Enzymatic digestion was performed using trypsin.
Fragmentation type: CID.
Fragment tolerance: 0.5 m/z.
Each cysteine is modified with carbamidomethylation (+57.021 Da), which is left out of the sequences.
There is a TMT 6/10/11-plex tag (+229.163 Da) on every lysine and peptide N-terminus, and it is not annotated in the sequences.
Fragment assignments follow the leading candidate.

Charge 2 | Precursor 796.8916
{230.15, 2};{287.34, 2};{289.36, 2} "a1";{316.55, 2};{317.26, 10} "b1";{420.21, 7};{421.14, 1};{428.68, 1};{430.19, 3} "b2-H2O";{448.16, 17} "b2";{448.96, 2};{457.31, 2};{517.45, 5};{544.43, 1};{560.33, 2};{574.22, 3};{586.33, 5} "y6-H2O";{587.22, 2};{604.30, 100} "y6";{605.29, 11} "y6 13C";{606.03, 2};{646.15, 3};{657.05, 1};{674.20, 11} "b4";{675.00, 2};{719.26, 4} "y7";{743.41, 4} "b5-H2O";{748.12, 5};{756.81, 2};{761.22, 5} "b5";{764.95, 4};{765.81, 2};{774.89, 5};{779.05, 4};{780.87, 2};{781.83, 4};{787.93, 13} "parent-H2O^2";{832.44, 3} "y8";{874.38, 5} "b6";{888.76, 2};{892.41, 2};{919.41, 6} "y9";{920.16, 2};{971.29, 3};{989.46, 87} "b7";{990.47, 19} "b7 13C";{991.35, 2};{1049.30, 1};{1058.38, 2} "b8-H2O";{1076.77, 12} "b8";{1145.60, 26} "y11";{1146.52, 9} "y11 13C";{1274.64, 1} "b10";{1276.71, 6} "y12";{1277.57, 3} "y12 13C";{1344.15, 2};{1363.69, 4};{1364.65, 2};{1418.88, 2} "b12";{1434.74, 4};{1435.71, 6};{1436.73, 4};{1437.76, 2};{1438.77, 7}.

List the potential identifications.
SMPESLDSPTSGR
Posterior probability: 99%

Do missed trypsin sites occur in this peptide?
Count: 0.

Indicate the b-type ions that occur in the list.
b1, b2, b4, b5, b6, b7, b8, b10 and b12.

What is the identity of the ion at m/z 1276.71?
The annotation at m/z 1276.71 is y12, which stands for the last 12 residues (MPESLDSPTSGR), charge 1+.